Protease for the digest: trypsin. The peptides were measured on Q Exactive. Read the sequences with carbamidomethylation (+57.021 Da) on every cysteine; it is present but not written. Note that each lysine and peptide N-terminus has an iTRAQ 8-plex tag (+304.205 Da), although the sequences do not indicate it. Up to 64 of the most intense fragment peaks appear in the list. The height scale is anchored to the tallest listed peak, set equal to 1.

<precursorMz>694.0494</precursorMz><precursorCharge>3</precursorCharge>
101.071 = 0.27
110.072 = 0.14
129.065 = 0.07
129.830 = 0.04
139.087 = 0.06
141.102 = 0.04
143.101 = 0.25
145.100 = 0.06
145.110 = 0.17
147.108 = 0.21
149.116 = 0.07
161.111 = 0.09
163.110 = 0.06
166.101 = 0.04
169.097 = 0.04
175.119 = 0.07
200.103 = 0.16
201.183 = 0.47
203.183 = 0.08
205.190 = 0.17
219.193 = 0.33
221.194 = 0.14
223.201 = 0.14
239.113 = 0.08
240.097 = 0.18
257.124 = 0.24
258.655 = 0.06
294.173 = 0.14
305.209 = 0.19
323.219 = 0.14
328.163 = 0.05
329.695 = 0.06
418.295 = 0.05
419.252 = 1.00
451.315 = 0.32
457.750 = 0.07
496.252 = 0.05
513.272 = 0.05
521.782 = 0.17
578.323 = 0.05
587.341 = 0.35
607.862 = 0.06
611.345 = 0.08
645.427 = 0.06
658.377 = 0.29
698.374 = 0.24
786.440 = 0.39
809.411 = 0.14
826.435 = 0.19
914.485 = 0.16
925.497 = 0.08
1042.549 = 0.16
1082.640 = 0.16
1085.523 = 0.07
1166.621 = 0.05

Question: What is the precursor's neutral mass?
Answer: Evaluating 3 × (m/z − 1.00728) gives 2079.126 Da.

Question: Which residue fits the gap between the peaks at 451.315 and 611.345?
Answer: Peak-to-peak difference 160.030; matches cysteine (C) with carbamidomethylation, residue mass 160.031.

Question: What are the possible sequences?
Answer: NPAAQQQLVQSCK
Est. probability: 0.99

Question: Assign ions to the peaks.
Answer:
  451.315 y1
  611.345 y2
  698.374 y3
  826.435 y4
  925.497 y5
  419.252 b1
  587.341 b3
  658.377 b4
  786.440 b5
  914.485 b6
  1042.549 b7
  809.411 y4-NH3
  496.252 internal PAAQQ
  101.071 immonium Q
  305.209 cleaved tag

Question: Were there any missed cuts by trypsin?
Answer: No missed cleavages.

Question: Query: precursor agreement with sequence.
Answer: Taking 694.0525 as the calculated m/z, the error equals -4.4 ppm.